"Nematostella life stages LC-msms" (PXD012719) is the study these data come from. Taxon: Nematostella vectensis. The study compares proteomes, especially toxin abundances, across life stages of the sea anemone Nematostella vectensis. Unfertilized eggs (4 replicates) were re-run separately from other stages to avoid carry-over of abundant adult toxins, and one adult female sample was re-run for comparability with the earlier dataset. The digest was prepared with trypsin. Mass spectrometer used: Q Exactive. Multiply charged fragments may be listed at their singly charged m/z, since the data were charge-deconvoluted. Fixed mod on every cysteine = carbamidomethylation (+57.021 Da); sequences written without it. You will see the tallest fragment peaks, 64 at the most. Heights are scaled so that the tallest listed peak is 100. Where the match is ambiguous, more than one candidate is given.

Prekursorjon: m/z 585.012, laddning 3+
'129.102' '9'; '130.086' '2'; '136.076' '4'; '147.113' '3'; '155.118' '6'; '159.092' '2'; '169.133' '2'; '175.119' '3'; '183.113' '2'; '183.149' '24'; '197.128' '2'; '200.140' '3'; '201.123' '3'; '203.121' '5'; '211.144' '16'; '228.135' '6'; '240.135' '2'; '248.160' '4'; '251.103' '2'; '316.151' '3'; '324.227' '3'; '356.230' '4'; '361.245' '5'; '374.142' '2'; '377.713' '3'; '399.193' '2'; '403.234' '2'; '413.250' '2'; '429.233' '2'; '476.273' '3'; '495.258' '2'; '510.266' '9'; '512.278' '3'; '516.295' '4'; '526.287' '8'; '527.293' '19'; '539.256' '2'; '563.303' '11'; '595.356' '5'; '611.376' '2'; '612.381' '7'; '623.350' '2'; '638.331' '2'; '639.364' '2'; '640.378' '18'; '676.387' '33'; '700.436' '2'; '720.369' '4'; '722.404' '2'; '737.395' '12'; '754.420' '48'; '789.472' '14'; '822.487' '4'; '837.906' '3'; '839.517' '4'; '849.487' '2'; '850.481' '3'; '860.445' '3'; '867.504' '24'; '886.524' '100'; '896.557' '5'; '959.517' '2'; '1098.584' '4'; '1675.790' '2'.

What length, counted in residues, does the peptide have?
17 residues.

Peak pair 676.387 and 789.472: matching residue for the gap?
A residue mass of 113.084, that of leucine or isoleucine (L/I), matches the observed gap of 113.085.

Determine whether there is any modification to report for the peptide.
No, nothing to report.

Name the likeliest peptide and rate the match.
KGGIGNINIPILSDLTK - 0.99

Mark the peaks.
129.102: y1-H2O
130.086: y1-NH3
147.113: y1
183.113: int(LS-H2O)
183.149: int(IP-CO)
200.140: int(NI-CO)
201.123: int(LS)
211.144: int(IP)
228.135: int(NI)
248.160: y2
316.151: int(LSD)
324.227: int(IPI)
356.230: b4
361.245: y3
377.713: b8++
413.250: b5
429.233: int(ILSD)
476.273: y4
510.266: b6-NH3
526.287: int(PILSD)
527.293: b6
563.303: y5
612.381: a7
623.350: b7-NH3
640.378: b7
676.387: y6
737.395: b8-NH3
754.420: b8
789.472: y7
849.487: b9-H2O
850.481: b9-NH3
867.504: b9
886.524: y8

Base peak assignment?
At m/z 886.524 the ion is y8, which denotes the last 8 residues (PILSDLTK), charge 1+.

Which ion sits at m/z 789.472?
At m/z 789.472 the ion is y7, which denotes the last 7 residues (ILSDLTK), charge 1+.

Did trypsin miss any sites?
Number missed: 1, directly after K1.